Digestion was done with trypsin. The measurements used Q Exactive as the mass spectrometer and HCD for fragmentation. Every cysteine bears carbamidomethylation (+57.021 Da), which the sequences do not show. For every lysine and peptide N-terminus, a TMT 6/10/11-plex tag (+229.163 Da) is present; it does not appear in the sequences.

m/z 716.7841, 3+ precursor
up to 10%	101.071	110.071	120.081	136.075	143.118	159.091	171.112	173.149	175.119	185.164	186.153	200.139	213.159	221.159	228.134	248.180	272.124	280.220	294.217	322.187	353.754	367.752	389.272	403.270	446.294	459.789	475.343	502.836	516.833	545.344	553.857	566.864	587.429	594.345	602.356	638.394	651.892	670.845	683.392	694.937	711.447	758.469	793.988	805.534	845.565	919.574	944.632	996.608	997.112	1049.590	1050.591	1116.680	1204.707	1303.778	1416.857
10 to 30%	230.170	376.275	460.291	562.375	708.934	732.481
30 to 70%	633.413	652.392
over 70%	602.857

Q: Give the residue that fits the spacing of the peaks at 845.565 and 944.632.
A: The separation is 99.067, consistent with valine (V) at residue mass 99.068.

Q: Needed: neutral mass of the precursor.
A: The value is 2147.330 Da, the product of (m/z − 1.00728) and 3.

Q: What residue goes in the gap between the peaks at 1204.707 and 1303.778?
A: That is a gap of 99.071, so it matches valine (V) (residue mass 99.068).

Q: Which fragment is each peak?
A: y1 376.275, y2 475.343, y3 562.375, y4 633.413, y5 732.481, y6 845.565, y7 944.632, y9 1116.680, b1 587.429, b1++ 294.217, b2++ 367.752, b3 805.534, b3++ 403.270, b4 919.574, b4++ 460.291, b5++ 516.833, b6++ 545.344, b7 1204.707, b7++ 602.857, b8 1303.778, b8++ 652.392, b9 1416.857, b9++ 708.934, b10++ 758.469, b11++ 793.988, b7-NH3++ 594.345, int. IG-CO 143.118, int. IG 171.112, int. VI-CO 185.164, int. NI-CO 200.139, int. VI 213.159, int. NI 228.134, int. GDV 272.124, imm F 120.081, whole tag 230.170

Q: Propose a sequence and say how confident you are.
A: KFANIGDVIVASVK
Confidence in the match: 99%
Other contenders: none close

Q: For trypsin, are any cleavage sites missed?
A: Missed sites: 1, after K1.

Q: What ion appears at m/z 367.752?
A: The signal at m/z 367.752 is annotated b2++: the first 2 residues (KF), charge 2+.

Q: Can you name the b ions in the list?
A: b1, b2, b3, b4, b5, b6, b7, b8, b9, b10 and b11.